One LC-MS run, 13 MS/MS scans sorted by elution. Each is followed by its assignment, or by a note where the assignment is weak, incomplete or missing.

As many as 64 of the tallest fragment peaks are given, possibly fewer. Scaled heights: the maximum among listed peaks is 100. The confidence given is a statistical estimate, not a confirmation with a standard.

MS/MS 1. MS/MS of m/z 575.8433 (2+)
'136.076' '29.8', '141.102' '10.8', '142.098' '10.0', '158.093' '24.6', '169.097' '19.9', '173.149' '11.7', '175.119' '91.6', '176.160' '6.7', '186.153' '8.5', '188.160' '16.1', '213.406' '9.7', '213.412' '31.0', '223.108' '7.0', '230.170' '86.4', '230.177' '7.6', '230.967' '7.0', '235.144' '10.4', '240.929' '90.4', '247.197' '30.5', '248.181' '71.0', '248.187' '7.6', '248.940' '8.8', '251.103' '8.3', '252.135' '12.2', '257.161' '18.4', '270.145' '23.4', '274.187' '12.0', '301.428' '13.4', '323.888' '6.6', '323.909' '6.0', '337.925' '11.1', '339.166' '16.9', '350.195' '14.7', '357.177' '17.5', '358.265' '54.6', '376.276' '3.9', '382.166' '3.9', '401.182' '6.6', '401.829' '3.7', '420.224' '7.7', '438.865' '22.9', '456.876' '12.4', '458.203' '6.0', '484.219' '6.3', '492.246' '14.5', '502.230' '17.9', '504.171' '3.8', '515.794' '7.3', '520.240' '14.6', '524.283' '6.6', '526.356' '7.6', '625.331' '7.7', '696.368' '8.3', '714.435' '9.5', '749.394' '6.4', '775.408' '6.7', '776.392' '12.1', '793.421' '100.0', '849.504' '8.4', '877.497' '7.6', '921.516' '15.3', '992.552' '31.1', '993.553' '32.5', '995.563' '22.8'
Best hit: (tmt)-KPATSYVR
Match confidence: good
Taxon: Mus musculus
Peak annotations: immonium Y at 136.076, y(1)-NH3 at 158.093, y(1) at 175.119, tag ion at 230.170, internal PAT-H2O at 252.135, y(2)-NH3 at 257.161, internal PAT at 270.145, y(2) at 274.187, internal PATS at 357.177, b(1) at 358.265, y(3)-NH3 at 420.224, internal PATSY at 520.240, y(4) at 524.283, b(3) at 526.356, y(5) at 625.331, y(6) at 696.368, b(5) at 714.435, y(7)-H2O at 775.408, y(7)-NH3 at 776.392, y(7) at 793.421, a(6) at 849.504, b(6) at 877.497

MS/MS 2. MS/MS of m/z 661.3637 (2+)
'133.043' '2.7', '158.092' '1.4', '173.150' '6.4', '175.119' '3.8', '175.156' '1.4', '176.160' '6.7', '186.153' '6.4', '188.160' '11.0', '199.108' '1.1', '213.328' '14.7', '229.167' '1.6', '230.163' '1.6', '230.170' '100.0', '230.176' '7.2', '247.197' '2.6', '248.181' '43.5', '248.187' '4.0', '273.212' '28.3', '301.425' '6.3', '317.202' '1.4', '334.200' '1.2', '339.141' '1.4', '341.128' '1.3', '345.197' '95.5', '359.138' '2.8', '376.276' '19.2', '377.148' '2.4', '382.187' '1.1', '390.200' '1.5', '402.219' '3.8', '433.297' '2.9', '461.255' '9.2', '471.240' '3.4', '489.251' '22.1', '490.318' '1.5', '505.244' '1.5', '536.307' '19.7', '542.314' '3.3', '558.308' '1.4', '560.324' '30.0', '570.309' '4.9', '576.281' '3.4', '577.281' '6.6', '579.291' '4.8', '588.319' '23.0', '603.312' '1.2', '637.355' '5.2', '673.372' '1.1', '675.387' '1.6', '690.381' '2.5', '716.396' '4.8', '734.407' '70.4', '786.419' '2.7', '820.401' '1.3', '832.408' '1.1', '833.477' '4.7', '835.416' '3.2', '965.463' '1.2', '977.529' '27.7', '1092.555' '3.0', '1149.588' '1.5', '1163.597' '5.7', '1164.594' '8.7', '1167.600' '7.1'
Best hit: (tmt)-N(deam)GSVPTC(cam)K(tmt)
Match confidence: firm
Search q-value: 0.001
Taxon: Mus musculus
Peak annotations: immonium C(cam) at 133.043, internal PT at 199.108, tag ion at 230.170, a(1) at 317.202, internal PTC(cam)-H2O at 341.128, b(1) at 345.197, internal PTC(cam) at 359.138, y(1) at 376.276, b(2) at 402.219, a(3) at 461.255, b(3)-H2O at 471.240, b(3) at 489.251, y(2) at 536.307, a(4) at 560.324, b(4)-H2O at 570.309, b(4) at 588.319, y(3) at 637.355, y(4)-H2O at 716.396, y(4) at 734.407, b(6) at 786.419, y(5) at 833.477, y(7) at 977.529

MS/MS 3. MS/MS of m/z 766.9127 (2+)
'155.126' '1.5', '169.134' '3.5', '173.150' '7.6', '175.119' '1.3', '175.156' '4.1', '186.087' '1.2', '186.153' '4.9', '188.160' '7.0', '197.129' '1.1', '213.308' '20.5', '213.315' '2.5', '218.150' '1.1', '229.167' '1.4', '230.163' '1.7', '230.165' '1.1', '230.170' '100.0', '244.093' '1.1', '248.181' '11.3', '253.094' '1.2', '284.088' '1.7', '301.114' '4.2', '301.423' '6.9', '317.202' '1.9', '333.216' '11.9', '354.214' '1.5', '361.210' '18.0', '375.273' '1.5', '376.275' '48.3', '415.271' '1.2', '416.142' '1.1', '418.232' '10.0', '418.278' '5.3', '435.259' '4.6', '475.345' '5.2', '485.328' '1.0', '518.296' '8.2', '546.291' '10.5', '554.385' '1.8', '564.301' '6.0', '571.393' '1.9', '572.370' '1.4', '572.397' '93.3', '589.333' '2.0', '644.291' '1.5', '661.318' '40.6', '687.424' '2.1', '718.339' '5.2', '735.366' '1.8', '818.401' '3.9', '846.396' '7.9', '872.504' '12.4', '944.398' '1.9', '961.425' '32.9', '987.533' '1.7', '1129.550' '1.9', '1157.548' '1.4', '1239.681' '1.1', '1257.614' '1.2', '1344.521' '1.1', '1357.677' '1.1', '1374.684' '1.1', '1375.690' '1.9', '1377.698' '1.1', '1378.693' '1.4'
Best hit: (tmt)-MGQN(deam)GQDPVK(tmt)
Match confidence: firm
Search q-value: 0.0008
Taxon: Mus musculus
Peak annotations: internal PV-CO at 169.134, internal GQ at 186.087, internal PV at 197.129, tag ion at 230.170, internal QN(deam) at 244.093, internal GQN(deam) at 301.114, a(1) at 333.216, b(1) at 361.210, y(1) at 376.275, internal N(deam)GQD at 416.142, b(2) at 418.232, y(2) at 475.345, a(3) at 518.296, b(3) at 546.291, y(3)-H2O at 554.385, y(3) at 572.397, b(4)-NH3 at 644.291, b(4) at 661.318, y(4) at 687.424, b(5) at 718.339, a(6) at 818.401, b(6) at 846.396, y(6) at 872.504, b(7)-NH3 at 944.398, b(7) at 961.425, y(7) at 987.533, a(9) at 1129.550, b(9) at 1157.548

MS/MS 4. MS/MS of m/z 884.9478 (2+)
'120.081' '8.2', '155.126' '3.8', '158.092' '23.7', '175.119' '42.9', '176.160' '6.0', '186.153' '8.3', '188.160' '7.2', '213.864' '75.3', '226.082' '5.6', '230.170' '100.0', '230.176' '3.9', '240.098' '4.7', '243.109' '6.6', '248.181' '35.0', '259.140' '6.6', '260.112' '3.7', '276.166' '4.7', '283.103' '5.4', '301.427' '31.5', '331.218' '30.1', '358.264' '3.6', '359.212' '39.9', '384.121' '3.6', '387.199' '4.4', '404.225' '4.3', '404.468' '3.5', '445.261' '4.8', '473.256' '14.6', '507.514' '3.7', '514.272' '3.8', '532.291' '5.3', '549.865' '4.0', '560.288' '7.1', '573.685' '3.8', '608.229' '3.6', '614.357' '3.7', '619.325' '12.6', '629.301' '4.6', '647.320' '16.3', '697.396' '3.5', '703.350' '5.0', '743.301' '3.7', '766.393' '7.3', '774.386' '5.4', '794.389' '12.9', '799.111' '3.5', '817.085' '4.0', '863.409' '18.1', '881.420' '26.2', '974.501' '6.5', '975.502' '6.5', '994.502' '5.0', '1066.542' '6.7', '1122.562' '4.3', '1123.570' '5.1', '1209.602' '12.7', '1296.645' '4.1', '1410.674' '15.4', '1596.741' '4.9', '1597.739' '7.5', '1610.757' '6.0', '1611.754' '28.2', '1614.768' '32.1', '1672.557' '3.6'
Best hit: (tmt)-ENSSFSLAGNQQTR via the M+1 peak
Match confidence: firm
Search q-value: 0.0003
Taxon: Mus musculus
Peak annotations: immonium F at 120.081, y(1)-NH3 at 158.092, y(1) at 175.119, tag ion at 230.170, internal AGN at 243.109, y(2)-NH3 at 259.140, y(2) at 276.166, a(1) at 331.218, b(1) at 359.212, y(3)-NH3 at 387.199, y(3) at 404.225, a(2) at 445.261, b(2) at 473.256, y(4)-H2O at 514.272, b(3) at 560.288, a(4) at 619.325, b(4) at 647.320, y(6) at 703.350, a(5) at 766.393, y(7) at 774.386, b(5) at 794.389, b(6)-H2O at 863.409, b(6) at 881.420, y(9) at 974.501, y(9) iso1 at 975.502, b(7) at 994.502, b(9) at 1122.562, b(9) iso1 at 1123.570

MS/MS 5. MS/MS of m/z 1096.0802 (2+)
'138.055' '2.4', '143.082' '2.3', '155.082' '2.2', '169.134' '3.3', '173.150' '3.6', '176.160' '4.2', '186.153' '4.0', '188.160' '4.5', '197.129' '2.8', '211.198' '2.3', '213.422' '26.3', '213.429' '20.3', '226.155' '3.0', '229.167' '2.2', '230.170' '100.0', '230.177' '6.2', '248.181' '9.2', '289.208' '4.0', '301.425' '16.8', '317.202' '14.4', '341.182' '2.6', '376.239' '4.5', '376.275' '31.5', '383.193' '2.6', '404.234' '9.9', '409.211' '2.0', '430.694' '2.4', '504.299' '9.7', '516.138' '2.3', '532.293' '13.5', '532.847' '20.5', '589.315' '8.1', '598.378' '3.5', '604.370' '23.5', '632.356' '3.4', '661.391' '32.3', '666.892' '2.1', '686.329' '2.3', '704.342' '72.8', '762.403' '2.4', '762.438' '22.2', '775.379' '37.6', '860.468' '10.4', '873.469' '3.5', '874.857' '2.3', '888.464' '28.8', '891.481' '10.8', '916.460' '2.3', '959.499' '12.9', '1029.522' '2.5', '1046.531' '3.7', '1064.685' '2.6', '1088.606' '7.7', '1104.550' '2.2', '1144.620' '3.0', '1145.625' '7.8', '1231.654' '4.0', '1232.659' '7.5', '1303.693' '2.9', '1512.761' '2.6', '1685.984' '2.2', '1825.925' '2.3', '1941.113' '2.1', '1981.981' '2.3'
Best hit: (tmt)-SSQGDALASGPVETGPMK(tmt) via the M+1 peak
Match confidence: firm
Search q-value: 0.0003
Taxon: Mus musculus
Peak annotations: internal GP at 155.082, internal PV-CO at 169.134, internal PV at 197.129, tag ion at 230.170, a(1) at 289.208, b(1) at 317.202, internal SGPV at 341.182, a(2) at 376.239, y(1) at 376.275, internal GPVE at 383.193, b(2) at 404.234, a(3) at 504.299, b(3) at 532.293, b(4) at 589.315, y(3) at 604.370, y(4) at 661.391, b(5)-H2O at 686.329, b(5) at 704.342, y(5) at 762.438, b(6) at 775.379, a(7) at 860.468, y(6)-H2O at 873.469, b(7) at 888.464, y(6) at 891.481, b(8) at 959.499, b(9) at 1046.531, y(9) at 1144.620, y(9) iso1 at 1145.625, y(10) at 1231.654, y(10) iso1 at 1232.659

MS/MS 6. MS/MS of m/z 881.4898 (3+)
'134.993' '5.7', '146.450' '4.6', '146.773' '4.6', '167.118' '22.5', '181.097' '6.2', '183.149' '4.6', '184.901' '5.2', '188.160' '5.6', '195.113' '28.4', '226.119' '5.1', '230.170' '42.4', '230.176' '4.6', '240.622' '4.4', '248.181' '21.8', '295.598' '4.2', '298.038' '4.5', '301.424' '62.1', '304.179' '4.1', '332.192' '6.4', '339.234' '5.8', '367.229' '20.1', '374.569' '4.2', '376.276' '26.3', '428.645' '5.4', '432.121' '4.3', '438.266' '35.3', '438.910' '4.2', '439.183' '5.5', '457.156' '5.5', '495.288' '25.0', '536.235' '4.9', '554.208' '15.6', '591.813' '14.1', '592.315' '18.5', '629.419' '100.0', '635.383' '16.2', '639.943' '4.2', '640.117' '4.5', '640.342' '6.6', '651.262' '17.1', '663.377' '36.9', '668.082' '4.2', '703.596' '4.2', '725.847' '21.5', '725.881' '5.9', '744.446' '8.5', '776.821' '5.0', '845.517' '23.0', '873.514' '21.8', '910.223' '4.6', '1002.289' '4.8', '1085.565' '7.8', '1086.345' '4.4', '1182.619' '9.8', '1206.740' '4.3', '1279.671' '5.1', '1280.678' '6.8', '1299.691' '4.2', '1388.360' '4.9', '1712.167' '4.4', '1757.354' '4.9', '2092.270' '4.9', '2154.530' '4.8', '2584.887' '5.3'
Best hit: (tmt)-HAGPAPIPTPPPPPPEDDPGVK(tmt) via the M+1 peak
Match confidence: firm
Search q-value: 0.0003
Taxon: Mus musculus
Peak annotations: internal PP-CO at 167.118, internal PP at 195.113, internal AGP at 226.119, tag ion at 230.170, b(5) 2+ at 332.192, a(1) at 339.234, b(1) at 367.229, y(1) at 376.276, b(2) at 438.266, internal PPED at 439.183, internal PEDD at 457.156, b(3) at 495.288, internal PPPED at 536.235, internal PPEDD at 554.208, y(9) 2+ at 591.813, y(9) 2+ iso1 at 592.315, y(4) at 629.419, a(5) at 635.383, y(10) 2+ at 640.342, internal PPPEDD at 651.262, b(5) at 663.377, y(5) at 744.446, a(7) at 845.517, b(7) at 873.514, y(8) at 1085.565, y(9) at 1182.619, y(10) at 1279.671, y(10) iso1 at 1280.678

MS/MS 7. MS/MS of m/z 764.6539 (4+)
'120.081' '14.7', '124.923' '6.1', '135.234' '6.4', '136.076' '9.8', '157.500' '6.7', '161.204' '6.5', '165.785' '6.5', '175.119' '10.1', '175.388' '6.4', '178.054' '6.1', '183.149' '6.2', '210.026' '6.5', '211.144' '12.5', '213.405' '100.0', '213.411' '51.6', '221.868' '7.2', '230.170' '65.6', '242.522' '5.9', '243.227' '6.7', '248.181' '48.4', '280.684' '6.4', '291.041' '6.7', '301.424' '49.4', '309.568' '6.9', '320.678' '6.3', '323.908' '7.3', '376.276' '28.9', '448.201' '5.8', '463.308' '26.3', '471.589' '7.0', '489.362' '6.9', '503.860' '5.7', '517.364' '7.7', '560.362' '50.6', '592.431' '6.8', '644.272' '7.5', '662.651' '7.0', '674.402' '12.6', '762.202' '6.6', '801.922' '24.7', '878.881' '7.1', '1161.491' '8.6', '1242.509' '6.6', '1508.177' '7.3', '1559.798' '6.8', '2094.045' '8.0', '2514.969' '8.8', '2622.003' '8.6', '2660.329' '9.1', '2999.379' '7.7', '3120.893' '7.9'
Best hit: (tmt)-LRK(tmt)EDEEEDFLDDSTVNPSK(tmt) via the M+2 peak
Match confidence: good
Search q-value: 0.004
Taxon: Mus musculus
Peak annotations: immonium F at 120.081, tag ion at 230.170, y(3) 2+ at 280.684, y(1) at 376.276, y(2) at 463.308, y(3) at 560.362, y(4) at 674.402, b(9) 2+ at 801.922, b(19)-H2O at 2660.329

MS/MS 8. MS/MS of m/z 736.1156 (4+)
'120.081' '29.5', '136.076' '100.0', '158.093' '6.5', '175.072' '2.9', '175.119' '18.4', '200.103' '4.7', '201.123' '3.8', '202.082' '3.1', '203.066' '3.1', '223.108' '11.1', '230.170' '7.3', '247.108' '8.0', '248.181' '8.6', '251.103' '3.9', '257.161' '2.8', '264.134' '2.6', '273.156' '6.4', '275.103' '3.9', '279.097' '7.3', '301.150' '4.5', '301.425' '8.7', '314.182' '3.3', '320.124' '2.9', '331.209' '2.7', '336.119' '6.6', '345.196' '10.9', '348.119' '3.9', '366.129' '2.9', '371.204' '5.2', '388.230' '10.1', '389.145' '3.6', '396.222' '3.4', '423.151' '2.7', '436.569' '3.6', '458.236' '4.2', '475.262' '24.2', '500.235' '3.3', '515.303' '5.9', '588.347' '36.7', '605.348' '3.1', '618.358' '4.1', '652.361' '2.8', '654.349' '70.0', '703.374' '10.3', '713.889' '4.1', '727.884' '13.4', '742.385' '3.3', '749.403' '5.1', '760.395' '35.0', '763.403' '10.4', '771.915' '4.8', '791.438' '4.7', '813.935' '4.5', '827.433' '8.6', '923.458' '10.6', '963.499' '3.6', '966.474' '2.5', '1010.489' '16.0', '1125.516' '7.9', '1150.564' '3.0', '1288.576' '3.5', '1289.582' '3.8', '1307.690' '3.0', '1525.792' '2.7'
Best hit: (tmt)-N(deam)GLHRPVSTDFAQYNSYGDISGGVR via the M+1 peak
Match confidence: good
Taxon: Mus musculus
Peak annotations: immonium F at 120.081, immonium Y at 136.076, y(1)-NH3 at 158.093, y(1) at 175.119, internal AQ at 200.103, internal IS at 201.123, internal NS at 202.082, internal SY-CO at 223.108, tag ion at 230.170, internal SY at 251.103, y(2)-NH3 at 257.161, internal SGGV at 301.150, y(3)-NH3 at 314.182, y(3) at 331.209, internal YGD at 336.119, b(1) at 345.196, y(4)-NH3 at 371.204, y(4) at 388.230, b(5)-NH3 2+ at 396.222, internal SYGD at 423.151, b(10) 3+ at 436.569, y(5)-NH3 at 458.236, y(5) at 475.262, internal PVSTD at 500.235, b(3) at 515.303, y(6) at 588.347, b(4) at 652.361, b(10) 2+ at 654.349, y(7) at 703.374, b(11) 2+ at 727.884, y(8)-H2O at 742.385, y(8) at 760.395, b(12) 2+ at 763.403, b(5)-NH3 at 791.438, b(13) 2+ at 827.433, y(9) at 923.458, y(10) at 1010.489, b(10) at 1307.690, b(12) at 1525.792

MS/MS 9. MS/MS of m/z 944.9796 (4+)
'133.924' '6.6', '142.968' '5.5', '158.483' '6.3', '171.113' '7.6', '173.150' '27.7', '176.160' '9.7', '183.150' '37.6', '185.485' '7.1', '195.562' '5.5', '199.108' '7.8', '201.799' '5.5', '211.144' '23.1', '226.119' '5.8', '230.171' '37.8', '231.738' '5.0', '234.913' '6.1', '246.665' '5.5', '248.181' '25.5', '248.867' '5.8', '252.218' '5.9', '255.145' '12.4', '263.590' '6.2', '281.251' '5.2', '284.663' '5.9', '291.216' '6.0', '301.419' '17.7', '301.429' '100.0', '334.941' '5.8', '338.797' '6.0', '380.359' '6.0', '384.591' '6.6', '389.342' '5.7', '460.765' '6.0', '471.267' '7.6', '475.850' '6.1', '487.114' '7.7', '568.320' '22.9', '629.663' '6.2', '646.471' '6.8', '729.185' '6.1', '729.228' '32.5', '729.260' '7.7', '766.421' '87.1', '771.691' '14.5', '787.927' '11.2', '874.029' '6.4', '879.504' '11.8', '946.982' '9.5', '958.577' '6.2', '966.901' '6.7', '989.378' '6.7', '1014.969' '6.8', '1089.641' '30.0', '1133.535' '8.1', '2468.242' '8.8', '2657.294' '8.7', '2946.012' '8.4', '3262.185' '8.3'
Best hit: (tmt)-M(ox)QASK(tmt)FPEEGGFGDEDETEQPLLPTPGAAPR via the M+1 peak
Match confidence: tentative
Other possibilities: (tmt)-MQASK(tmt)FP(ox)EEGGFGDEDETEQPLLPTPGAAPR via the M+1 peak - speculative
The fragments leave the site open.
Peak annotations under the best match: internal PGA at 226.119, tag ion at 230.171, y(2)-NH3 at 255.145, y(6) 2+ at 284.663, y(5) at 471.267, y(6) at 568.320, y(8) at 766.421, y(9) at 879.504, y(11) at 1089.641

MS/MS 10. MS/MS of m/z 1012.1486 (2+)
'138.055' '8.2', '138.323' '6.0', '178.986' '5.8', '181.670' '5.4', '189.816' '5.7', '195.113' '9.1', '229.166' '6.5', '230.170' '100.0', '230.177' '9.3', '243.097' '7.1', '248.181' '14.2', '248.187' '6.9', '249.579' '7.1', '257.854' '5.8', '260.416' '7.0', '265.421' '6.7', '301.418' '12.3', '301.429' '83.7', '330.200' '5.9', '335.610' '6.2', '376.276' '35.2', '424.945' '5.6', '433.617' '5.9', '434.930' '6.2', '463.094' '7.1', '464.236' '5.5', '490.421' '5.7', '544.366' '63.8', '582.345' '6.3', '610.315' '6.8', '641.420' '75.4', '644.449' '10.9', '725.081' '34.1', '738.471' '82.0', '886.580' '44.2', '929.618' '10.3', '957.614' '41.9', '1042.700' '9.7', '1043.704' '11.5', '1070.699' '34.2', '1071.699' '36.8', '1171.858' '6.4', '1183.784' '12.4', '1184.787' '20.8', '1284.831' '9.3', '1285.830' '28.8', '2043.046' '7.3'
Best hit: (tmt)-GK(tmt)LEAIITPPPAK(tmt) via the M+1 peak
Match confidence: firm
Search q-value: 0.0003
Taxon: Mus musculus
Peak annotations: internal PP at 195.113, tag ion at 230.170, y(1) at 376.276, y(3) at 544.366, y(4) at 641.420, b(2) at 644.449, y(5) at 738.471, b(4) at 886.580, a(5) at 929.618, b(5) at 957.614, a(6) at 1042.700, a(6) iso1 at 1043.704, b(6) at 1070.699, b(6) iso1 at 1071.699, b(7) at 1183.784, b(7) iso1 at 1184.787, b(8) at 1284.831, b(8) iso1 at 1285.830

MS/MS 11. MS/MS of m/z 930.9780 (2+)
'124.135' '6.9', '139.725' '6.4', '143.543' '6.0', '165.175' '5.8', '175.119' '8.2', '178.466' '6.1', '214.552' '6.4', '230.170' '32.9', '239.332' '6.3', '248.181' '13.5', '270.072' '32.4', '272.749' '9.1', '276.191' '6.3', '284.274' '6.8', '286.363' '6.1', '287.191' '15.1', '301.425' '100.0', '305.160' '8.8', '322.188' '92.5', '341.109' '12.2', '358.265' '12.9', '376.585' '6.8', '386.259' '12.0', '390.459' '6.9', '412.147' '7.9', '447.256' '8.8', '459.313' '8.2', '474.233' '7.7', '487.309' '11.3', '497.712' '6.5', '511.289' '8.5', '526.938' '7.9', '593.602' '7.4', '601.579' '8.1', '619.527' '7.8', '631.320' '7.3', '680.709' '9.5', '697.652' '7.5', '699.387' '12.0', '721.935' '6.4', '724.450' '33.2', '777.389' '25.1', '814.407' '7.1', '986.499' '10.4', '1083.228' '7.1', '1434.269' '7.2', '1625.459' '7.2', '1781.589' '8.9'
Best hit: (tmt)-GVTPDSAEMLPPN(deam)FR
Match confidence: good
Taxon: Mus musculus
Peak annotations: y(1) at 175.119, tag ion at 230.170, b(1) at 287.191, y(2)-NH3 at 305.160, y(2) at 322.188, a(2) at 358.265, b(2) at 386.259, a(3) at 459.313, b(3) at 487.309, y(5) at 631.320, b(5) at 699.387, b(8) at 986.499

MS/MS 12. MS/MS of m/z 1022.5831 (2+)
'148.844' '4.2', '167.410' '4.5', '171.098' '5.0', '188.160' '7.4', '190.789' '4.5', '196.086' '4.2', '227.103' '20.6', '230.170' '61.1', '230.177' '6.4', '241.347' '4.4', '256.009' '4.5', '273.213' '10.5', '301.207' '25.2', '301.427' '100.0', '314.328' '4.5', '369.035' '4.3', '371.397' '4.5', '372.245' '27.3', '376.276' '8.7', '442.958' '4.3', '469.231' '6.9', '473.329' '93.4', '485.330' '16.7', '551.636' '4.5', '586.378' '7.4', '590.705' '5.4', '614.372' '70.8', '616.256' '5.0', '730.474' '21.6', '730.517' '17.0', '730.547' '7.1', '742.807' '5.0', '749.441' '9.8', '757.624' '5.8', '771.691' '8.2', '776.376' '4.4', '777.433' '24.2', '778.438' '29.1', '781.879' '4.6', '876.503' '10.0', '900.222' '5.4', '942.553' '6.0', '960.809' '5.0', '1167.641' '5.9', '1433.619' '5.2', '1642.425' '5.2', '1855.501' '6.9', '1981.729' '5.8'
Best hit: (tmt)-AALEYVPEPELEPK(tmt) via the M+1 peak
Match confidence: firm
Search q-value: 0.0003
Taxon: Mus musculus
Peak annotations: internal PE at 227.103, tag ion at 230.170, a(1) at 273.213, b(1) at 301.207, b(2) at 372.245, y(1) at 376.276, internal EPEL at 469.231, y(2) at 473.329, b(3) at 485.330, a(4) at 586.378, b(4) at 614.372, a(5) at 749.441, b(5) at 777.433, b(5) iso1 at 778.438, b(6) at 876.503, y(8) at 1167.641

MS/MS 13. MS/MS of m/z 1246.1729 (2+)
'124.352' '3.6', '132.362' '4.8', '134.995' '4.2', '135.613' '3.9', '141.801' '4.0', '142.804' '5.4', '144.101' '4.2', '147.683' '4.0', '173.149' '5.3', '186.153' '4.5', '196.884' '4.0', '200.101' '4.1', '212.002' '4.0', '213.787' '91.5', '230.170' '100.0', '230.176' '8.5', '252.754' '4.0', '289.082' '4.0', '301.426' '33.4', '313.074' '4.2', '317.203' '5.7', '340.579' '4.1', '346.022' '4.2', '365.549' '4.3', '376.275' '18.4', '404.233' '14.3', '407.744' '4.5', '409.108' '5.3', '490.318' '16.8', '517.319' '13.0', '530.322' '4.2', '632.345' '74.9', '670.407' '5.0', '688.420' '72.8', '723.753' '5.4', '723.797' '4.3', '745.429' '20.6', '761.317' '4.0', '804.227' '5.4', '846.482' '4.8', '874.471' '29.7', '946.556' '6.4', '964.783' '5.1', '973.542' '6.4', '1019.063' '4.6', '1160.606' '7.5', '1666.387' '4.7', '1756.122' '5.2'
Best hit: (tmt)-SSLDLEVGEIASDGSIPTNK(tmt) via the M+1 peak
Match confidence: firm
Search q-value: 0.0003
Taxon: Mus musculus
Peak annotations: tag ion at 230.170, b(1) at 317.203, y(1) at 376.275, b(2) at 404.233, y(2) at 490.318, b(3) at 517.319, b(4) at 632.345, y(4)-H2O at 670.407, y(4) at 688.420, b(5) at 745.429, a(6) at 846.482, b(6) at 874.471, b(7) at 973.542

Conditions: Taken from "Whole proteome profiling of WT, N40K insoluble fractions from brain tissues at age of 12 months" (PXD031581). The origin of the sample is Mus musculus. The sample: run type: fraction series; material: hippocampus; time: 12 months of age; extract: RIPA-insoluble fraction (8 M urea, 2% SDS); tmt mix: wild type and N40K transgenic; fraction: 34. The enzyme used for digestion was trypsin. How were the spectra acquired? On Q Exactive HF, using HCD.